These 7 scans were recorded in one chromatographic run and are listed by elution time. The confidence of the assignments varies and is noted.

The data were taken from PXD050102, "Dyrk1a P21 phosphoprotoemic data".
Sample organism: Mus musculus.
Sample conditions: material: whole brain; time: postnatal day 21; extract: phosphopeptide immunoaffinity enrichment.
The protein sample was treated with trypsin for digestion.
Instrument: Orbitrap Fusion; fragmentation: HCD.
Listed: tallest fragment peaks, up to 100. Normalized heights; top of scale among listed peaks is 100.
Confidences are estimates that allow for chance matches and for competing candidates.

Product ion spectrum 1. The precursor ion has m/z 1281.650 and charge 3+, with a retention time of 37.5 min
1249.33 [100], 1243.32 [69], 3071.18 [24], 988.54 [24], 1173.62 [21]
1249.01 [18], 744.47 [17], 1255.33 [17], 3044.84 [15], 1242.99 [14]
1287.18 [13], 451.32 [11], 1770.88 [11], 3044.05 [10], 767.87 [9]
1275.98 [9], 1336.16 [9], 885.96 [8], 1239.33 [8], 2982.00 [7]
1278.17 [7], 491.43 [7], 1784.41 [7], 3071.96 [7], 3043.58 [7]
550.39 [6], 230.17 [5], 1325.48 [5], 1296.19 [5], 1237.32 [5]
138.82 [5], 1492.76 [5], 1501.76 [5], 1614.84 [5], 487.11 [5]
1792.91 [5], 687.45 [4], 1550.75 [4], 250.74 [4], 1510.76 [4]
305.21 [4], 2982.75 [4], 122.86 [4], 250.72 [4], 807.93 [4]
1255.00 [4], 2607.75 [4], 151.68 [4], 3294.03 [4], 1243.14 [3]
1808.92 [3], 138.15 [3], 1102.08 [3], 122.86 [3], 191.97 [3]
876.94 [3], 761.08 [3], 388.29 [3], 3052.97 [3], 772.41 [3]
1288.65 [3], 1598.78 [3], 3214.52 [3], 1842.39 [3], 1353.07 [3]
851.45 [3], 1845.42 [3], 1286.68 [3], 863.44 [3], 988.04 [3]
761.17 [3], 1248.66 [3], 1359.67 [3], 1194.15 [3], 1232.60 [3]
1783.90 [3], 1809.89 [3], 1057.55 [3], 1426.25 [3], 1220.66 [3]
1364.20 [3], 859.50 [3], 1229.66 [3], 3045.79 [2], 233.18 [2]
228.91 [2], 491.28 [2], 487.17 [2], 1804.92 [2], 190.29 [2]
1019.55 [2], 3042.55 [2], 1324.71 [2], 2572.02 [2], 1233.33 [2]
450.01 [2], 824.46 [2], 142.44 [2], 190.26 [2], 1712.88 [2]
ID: (+304.21)-GEATAERPGEAAVASS(+79.97)PSK(+304.21)ANGQEN(+0.98)GHVK(+304.21) (0.90)
Modified residues: a TMTpro tag on the N-terminus, phosphorylation on S16, a TMTpro tag on K19, deamidation on N25 and a TMTpro tag on K29 | Backbone bonds with an ion: 16 of 28 | From protein: Myristoylated alanine-rich C-kinase substrate (Marcks, P26645) | Organism: Mus musculus | Order taken from the database: G1-E2, A3-E6, P8-G9, E10-V13, P17-K19, A20-G22
Identified fragments: whole tag = 305.21, y1 = 451.32, b2 = 491.28, y2 = 550.39, y3 = 687.45, y4 = 744.47, b13 2+ = 772.41, b14 2+ = 807.93, b15 2+ = 851.45, y5 = 859.50, b6 = 863.44, b16-H3PO4 2+ = 885.96, y13 2+ = 988.04, y6 = 988.54, b7 = 1019.55, b9 = 1173.62, b19-H3PO4 2+ = 1194.15, b20-H3PO4 2+ = 1229.66, b19 2+ = 1243.14, p-H3PO4 3+ = 1249.01, p-NH3 3+ = 1275.98, b21-H3PO4 2+ = 1286.68, b22 2+ = 1364.20, b14 = 1614.84, b16-H3PO4 = 1770.88

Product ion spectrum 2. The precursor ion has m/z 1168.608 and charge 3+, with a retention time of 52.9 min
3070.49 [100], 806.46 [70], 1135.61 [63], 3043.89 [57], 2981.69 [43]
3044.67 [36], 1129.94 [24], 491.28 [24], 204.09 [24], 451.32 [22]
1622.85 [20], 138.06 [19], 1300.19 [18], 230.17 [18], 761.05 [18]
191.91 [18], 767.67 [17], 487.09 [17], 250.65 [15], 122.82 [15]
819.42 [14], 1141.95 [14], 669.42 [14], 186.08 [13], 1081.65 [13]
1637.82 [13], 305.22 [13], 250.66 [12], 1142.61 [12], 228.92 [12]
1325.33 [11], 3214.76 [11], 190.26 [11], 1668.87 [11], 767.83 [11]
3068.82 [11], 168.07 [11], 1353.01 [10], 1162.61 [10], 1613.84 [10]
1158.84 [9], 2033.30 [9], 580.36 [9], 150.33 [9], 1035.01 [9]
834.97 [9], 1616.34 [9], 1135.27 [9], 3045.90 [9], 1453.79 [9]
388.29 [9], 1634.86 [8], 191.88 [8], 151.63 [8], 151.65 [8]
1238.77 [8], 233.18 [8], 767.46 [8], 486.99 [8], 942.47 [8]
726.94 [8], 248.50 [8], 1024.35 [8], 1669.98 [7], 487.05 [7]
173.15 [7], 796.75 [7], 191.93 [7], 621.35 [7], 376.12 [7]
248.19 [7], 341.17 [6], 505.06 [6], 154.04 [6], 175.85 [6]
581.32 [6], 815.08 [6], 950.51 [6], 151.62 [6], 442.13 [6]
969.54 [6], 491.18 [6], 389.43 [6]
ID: (+304.21)-NTEK(+304.21)EQDS(+79.97)DVSEDVK(+304.21)PEEK(+304.21) via the M+1 peak (0.98)
Modified residues: a TMTpro tag on the N-terminus, a TMTpro tag on K4, phosphorylation on S8, a TMTpro tag on K15 and a TMTpro tag on K19 | Backbone bonds with an ion: 9 of 18 | From protein: SWI/SNF complex subunit SMARCC1 (Smarcc1, P97496) | Organism: Mus musculus | Order taken from the database: N1-K4, E5-D7, S8-V10, S11-E12, P16-E17
Identified fragments: whole tag = 305.22, y1 = 451.32, y2 = 580.36, a3 = 621.35, y6 2+ = 669.42, y7 2+ = 726.94, y4 = 806.46, b9-H3PO4 2+ = 819.42, y9 2+ = 834.97, b4 = 1081.65, p-H3PO4 3+ = 1135.61, p-NH3 3+ = 1162.61, y5 = 1238.77, b15-H3PO4 2+ = 1300.19, b7 = 1453.79, b9-H3PO4 = 1637.82

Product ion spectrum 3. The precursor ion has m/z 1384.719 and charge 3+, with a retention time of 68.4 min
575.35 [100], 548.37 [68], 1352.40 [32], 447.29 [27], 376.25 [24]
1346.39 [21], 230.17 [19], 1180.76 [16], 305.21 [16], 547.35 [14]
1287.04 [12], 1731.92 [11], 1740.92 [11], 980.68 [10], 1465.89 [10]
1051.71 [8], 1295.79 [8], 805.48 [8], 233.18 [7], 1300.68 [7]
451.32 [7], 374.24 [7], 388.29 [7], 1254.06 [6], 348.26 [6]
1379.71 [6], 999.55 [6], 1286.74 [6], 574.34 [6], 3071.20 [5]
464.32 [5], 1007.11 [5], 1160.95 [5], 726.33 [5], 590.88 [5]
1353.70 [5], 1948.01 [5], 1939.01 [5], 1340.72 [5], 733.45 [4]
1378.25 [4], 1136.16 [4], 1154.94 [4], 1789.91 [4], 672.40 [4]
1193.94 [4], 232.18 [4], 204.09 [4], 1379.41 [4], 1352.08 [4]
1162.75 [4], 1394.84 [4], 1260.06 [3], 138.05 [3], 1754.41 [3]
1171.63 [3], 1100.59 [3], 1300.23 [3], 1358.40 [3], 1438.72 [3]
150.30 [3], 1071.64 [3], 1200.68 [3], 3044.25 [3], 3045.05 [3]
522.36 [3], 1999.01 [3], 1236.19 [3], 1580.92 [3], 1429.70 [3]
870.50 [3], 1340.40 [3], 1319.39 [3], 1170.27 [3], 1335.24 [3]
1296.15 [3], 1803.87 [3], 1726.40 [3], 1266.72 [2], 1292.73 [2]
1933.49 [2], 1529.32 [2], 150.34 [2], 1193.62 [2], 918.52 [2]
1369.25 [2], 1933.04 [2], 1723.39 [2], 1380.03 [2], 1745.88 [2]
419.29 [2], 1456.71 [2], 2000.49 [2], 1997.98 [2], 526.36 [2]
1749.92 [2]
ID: (+304.21)-LT(+79.97)GMAFRVPT(+79.97)PNVS(+79.97)VVDLTC(+57.02)RLEK(+304.21)PAK(+304.21) (0.40); else (+304.21)-LT(+79.97)GMAFRVPT(+79.97)PNVSVVDLT(+79.97)C(+57.02)RLEK(+304.21)PAK(+304.21) (0.05)
Positional isomers that this scan does not fully resolve.
Identified fragments (first sequence): whole tag = 305.21, y1 = 451.32, y2 = 522.36, y4 2+ = 526.36, y5 2+ = 590.88, y4 = 1051.71, y5-H2O = 1162.75, y5 = 1180.76

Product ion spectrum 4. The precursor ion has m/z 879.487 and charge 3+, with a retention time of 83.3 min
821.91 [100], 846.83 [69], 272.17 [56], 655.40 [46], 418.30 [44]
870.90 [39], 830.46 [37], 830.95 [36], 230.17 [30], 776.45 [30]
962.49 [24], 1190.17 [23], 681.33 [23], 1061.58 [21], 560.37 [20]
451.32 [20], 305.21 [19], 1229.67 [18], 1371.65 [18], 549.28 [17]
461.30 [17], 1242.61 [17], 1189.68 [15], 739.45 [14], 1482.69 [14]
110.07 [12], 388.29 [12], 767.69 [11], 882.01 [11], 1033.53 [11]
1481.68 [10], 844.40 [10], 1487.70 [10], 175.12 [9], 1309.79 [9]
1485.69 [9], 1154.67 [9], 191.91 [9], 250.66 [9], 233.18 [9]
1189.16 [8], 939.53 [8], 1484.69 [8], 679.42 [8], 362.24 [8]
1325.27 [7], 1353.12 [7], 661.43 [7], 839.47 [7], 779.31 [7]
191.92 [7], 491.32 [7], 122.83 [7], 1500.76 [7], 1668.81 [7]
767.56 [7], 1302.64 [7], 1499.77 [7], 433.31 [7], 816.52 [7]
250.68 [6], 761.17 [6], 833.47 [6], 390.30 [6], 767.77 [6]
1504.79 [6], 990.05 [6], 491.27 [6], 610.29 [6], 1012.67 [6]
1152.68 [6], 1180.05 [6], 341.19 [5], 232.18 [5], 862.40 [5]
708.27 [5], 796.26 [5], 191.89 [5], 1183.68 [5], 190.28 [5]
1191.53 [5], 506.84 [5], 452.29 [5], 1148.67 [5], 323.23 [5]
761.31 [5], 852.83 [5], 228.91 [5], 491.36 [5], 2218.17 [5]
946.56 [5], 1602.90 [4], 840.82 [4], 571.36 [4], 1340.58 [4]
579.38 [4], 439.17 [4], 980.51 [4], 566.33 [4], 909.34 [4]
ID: (+304.21)-GVVTN(+0.98)GLDVS(+79.97)PAEEK(+304.21)K(+304.21) (0.90)
Modified residues: a TMTpro tag on the N-terminus, deamidation on N5, phosphorylation on S10, a TMTpro tag on K15 and a TMTpro tag on K16 | Backbone bonds with an ion: 12 of 15 | From protein: Neurofilament medium polypeptide (Nefm, P08553) | Organism: Mus musculus | Order taken from the database: V9-S10, P11-A12, E14-K15
Identified fragments: whole tag = 305.21, b1 = 362.24, a2 = 433.31, y1 = 451.32, b2 = 461.30, y3 2+ = 506.84, b3 = 560.37, y4 2+ = 571.36, y6 2+ = 655.40, b4 = 661.43, y8-H3PO4 2+ = 739.45, b5 = 776.45, b6 = 833.47, p-H3PO4 3+ = 846.83, y11-H3PO4 2+ = 882.01, y12-H3PO4 2+ = 939.53, b7 = 946.56, y13-H3PO4 2+ = 990.05, y3 = 1012.67, b8 = 1061.58, b10-H3PO4 = 1229.67, y6 = 1309.79

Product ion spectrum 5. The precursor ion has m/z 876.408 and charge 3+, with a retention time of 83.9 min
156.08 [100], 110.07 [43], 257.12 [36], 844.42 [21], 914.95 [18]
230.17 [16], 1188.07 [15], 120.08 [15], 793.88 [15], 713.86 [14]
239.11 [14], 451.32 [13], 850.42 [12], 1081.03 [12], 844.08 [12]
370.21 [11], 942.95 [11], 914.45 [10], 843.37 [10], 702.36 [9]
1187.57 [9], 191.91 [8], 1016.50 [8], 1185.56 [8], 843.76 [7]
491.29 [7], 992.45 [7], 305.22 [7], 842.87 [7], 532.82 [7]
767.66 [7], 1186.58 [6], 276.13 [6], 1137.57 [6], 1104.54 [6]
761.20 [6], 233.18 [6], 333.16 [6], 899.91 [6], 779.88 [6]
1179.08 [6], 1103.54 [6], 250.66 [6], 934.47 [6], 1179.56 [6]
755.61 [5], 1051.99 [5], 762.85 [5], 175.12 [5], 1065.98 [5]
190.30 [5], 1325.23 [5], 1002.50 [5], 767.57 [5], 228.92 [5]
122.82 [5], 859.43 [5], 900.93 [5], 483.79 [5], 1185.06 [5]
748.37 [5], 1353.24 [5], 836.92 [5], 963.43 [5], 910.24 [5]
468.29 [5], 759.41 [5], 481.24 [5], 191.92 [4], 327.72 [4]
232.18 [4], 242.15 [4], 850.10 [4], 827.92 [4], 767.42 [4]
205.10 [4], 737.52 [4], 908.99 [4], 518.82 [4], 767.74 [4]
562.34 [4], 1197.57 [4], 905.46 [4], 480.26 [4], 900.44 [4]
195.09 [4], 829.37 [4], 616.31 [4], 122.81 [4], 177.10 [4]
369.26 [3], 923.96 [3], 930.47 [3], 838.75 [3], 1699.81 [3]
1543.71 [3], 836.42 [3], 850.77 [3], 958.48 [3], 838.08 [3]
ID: (+304.21)-K(+304.21)ES(+79.97)ESC(+57.02)DC(+57.02)LQGFQLTH (0.98)
Modified residues: a TMTpro tag on the N-terminus, a TMTpro tag on K1, phosphorylation on S3, carbamidomethylation on C6 and carbamidomethylation on C8 | Backbone bonds with an ion: 7 of 15 | Peptide ends: one end was not made by the enzyme | Order taken from the database: E2-D7, L9-Q10, G11-Q13
Identified fragments: imm H = 110.07, imm F = 120.08, y1 = 156.08, int(GF-CO) = 177.10, int(GF) = 205.10, y2-H2O = 239.11, int(LQ) = 242.15, y2 = 257.12, int(FQ) = 276.13, whole tag = 305.22, int(QGF) = 333.16, b1 2+ = 369.26, y3 = 370.21, b3-H3PO4 2+ = 468.29, y4-H2O = 480.26, y4-NH3 = 481.24, b4-H3PO4 2+ = 532.82, b5-H2O 2+ = 616.31, y6 = 702.36, b7-H3PO4 2+ = 713.86, b1 = 737.52, b7 2+ = 762.85, b8-H3PO4 2+ = 793.88, b8 2+ = 842.87, b8 2+ iso1 = 843.37, p-H3PO4 3+ = 843.76, b9-H3PO4 2+ = 850.42, b10-H3PO4 2+ = 914.45, b10-H3PO4 2+ iso1 = 914.95, b11-H3PO4 2+ = 942.95, b10 2+ = 963.43, b12-H3PO4 2+ = 1016.50, y9 = 1103.54, y9 iso1 = 1104.54

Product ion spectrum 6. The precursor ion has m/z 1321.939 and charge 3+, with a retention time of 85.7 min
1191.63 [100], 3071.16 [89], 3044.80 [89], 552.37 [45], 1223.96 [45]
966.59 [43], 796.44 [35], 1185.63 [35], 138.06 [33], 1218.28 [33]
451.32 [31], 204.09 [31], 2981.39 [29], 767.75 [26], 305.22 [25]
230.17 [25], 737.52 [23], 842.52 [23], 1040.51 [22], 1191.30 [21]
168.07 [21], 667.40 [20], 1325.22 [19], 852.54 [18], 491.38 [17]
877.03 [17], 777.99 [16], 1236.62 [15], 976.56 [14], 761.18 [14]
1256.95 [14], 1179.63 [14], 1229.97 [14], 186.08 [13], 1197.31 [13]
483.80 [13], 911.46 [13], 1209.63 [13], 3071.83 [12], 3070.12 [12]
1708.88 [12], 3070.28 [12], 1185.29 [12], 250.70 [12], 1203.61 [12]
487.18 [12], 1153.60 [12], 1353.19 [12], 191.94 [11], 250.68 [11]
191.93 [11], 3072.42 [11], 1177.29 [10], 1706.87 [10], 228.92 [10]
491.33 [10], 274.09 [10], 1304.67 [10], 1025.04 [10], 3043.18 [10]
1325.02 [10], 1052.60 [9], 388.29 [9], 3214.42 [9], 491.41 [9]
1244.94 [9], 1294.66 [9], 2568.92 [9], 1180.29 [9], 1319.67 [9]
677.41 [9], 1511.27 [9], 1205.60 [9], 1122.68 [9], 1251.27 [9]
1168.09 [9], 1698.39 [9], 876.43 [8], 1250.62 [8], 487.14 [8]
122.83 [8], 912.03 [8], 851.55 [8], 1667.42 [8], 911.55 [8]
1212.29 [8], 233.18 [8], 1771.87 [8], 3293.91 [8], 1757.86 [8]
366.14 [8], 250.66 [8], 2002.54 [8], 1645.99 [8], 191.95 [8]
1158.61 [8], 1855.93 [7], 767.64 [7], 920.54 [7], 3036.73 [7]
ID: (+304.21)-K(+304.21)NDGVK(+304.21)ES(+79.97)SES(+79.97)TNT(+79.97)T(+79.97)IEDEDTK(+304.21) (0.15); else (+304.21)-K(+304.21)NDGVK(+304.21)ES(+79.97)S(+79.97)ESTNT(+79.97)T(+79.97)IEDEDTK(+304.21) (0.15); else (+304.21)-K(+304.21)NDGVK(+304.21)ES(+79.97)S(+79.97)ES(+79.97)TNTT(+79.97)IEDEDTK(+304.21) (0.15); else (+304.21)-K(+304.21)NDGVK(+304.21)ES(+79.97)SES(+79.97)T(+79.97)NTT(+79.97)IEDEDTK(+304.21) (0.15)
Positional isomers that this scan does not fully resolve.
Identified fragments (first sequence): whole tag = 305.22, y1 = 451.32, b3 2+ = 483.80, y2 = 552.37, y3 = 667.40, b1 = 737.52, b6 2+ = 777.99, y4 = 796.44, b7 2+ = 842.52, b2 = 851.55, b8-H3PO4 2+ = 877.03, y5 = 911.46, b9-H3PO4 2+ = 920.54, b3 = 966.59, b10-H2O 2+ = 1025.04, y6 = 1040.51, b5 = 1122.68, y7 = 1153.60, b12 2+ = 1168.09, y8-H3PO4 = 1236.62

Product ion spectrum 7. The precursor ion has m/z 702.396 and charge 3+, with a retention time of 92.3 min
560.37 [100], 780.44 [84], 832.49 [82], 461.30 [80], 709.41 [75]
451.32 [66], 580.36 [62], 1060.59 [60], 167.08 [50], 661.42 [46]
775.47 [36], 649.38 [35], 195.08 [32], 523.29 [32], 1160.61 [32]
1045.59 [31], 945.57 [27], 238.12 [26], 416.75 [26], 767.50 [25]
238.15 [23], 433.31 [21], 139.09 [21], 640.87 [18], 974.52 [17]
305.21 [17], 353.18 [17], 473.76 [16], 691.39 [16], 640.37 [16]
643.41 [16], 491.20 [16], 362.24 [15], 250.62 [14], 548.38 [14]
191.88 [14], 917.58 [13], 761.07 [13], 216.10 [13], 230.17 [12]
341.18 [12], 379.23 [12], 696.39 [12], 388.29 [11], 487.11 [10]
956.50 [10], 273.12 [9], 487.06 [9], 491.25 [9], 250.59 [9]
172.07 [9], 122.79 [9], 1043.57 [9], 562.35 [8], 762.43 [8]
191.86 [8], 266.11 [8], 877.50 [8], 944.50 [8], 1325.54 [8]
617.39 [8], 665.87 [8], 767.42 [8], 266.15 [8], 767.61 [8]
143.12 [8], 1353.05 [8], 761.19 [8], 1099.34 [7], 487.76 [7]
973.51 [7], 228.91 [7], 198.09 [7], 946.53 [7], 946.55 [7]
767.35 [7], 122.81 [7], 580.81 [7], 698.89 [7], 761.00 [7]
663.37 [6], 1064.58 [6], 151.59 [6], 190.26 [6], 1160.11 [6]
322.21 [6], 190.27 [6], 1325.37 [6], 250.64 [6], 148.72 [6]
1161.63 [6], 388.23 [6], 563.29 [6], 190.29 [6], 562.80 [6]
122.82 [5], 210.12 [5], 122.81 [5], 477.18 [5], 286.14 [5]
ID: (+304.21)-GVVTNGLDVS(-18.01)PAEEK(+304.21) (0.90)
Modified residues: a TMTpro tag on the N-terminus, dehydration on S10 and a TMTpro tag on K15 | Backbone bonds with an ion: 14 of 14 | From protein: Neurofilament medium polypeptide (Nefm, P08553) | Organism: Mus musculus | Order taken from the database: none
Identified fragments: int(S(-18.01)P-CO) = 139.09, int(S(-18.01)P) = 167.08, int(NG) = 172.07, int(TN-H2O) = 198.09, int(TN) = 216.10, int(S(-18.01)PA) = 238.12, int(VS(-18.01)P) = 266.15, int(TNG) = 273.12, int(GLD) = 286.14, whole tag = 305.21, b1 = 362.24, a2 = 433.31, y1 = 451.32, b2 = 461.30, y6 2+ = 473.76, y7 2+ = 523.29, b3 = 560.37, y2-H2O = 562.35, y2 = 580.36, y8 2+ = 580.81, b4-H2O = 643.41, b4 = 661.42, y10 2+ = 665.87, y3-H2O = 691.39, p-H2O 3+ = 696.39, y3 = 709.41, y4-H2O = 762.43, b5 = 775.47, y4 = 780.44, b6 = 832.49, y5 = 877.50, a7 = 917.58, b7 = 945.57, b8-NH3 = 1043.57, y7 = 1045.59, b8 = 1060.59, y8 = 1160.61